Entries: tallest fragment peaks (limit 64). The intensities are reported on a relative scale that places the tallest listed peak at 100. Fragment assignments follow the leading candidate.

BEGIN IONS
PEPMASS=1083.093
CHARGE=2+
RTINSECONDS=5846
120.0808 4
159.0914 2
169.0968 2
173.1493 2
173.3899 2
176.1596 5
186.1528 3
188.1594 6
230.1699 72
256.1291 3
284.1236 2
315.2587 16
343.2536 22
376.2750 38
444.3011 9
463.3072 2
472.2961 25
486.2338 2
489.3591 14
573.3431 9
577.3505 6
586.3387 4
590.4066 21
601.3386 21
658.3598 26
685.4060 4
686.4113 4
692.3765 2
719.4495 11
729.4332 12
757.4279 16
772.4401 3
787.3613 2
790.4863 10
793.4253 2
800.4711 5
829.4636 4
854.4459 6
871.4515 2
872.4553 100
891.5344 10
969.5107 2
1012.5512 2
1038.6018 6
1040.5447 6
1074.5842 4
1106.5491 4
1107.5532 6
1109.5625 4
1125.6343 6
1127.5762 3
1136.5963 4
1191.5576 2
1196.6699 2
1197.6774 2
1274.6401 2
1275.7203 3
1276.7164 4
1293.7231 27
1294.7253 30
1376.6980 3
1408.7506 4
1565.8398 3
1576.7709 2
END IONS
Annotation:
120.0808: Imm-F
169.0968: internal PA
230.1699: whole tag
256.1291: internal PAS
284.1236: internal DPA
315.2587: a1
343.2536: b1
376.2750: y1
444.3011: a2
472.2961: b2
489.3591: y2
573.3431: a3
590.4066: y3
601.3386: b3
658.3598: b4
719.4495: y4
729.4332: a5
757.4279: b5
790.4863: y5
854.4459: b6-H2O
872.4553: b6
891.5344: y6
969.5107: b7
1012.5512: a8
1038.6018: y7
1040.5447: b8
1074.5842: parent-NH3++
1109.5625: b9-H2O
1125.6343: y8
1127.5762: b9
1196.6699: y9
1197.6774: y9 M+1
1274.6401: b10
1275.7203: y10-H2O
1276.7164: y10-H2O M+1
1293.7231: y10
1294.7253: y10 M+1
1408.7506: y11
Sequence: [TMT6plex]-LEEGVDPASFTAETLK[TMT6plex]
Estimated confidence: confident
PTMs: a TMT 6/10/11-plex tag on the N-terminus and a TMT 6/10/11-plex tag on K16
Matched intensity: 87%
Bonds covered: 15 of 15
Protein match: Medium-chain acyl-CoA ligase ACSF2, mitochondrial (Acsf2, Q9VMR6)
Protein's organism: Drosophila melanogaster
Observed mass: 2164.171 Da
Order not shown by the fragments: none

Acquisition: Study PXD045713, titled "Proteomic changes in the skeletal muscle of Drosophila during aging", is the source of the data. The material is from Drosophila melanogaster. Conditions of this sample: run type: fraction series; strain: w1118; material: thorax (skeletal muscle), male; mixed conditions: age 1 week and 8 weeks; fraction: 10. Proteolytic enzyme: trypsin. Fragment spectra were generated by HCD and measured on Orbitrap Fusion.